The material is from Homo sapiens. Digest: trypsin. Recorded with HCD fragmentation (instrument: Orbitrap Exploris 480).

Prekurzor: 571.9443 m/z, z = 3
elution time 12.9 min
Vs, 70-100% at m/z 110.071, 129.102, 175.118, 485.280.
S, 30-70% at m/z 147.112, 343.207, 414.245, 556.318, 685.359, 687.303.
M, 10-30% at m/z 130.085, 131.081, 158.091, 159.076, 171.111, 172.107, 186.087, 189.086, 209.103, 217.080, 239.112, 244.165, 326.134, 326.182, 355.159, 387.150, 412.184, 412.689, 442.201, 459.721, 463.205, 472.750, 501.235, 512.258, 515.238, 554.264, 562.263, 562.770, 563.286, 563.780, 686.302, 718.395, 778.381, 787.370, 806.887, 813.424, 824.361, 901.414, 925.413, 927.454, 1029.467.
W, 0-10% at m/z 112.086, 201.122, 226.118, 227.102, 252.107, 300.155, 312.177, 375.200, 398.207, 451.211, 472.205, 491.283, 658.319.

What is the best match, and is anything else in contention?
TGSQRQEGGQEAAAPAR (99%)

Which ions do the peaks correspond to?
imm R-NH3 112.086, a2 131.081, y1-NH3 158.091, b2 159.076, y3^2 172.107, y1 175.118, int GQ 186.087, y3-NH3 326.182, y3 343.207, y8-H2O^2 398.207, y4 414.245, b9-H2O^2 442.201, b9^2 451.211, y5 485.280, b5-H2O 512.258, b10^2 515.238, y6 556.318, b6 658.319, y7 685.359, y15^2 778.381, b7 787.370, y16^2 806.887, y8 813.424, b9 901.414, y10 927.454, b10 1029.467

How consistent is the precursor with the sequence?
m/z calculated: 571.9470. Resulting error: -4.6 ppm.

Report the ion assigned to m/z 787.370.
At m/z 787.370 the ion is b7, which denotes the first 7 residues (TGSQRQE), charge 1+.

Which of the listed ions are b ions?
b2, b6, b7, b9 and b10.

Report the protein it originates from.
DNA-binding protein SMUBP-2 (IGHMBP2, P38935), residues 675 to 691.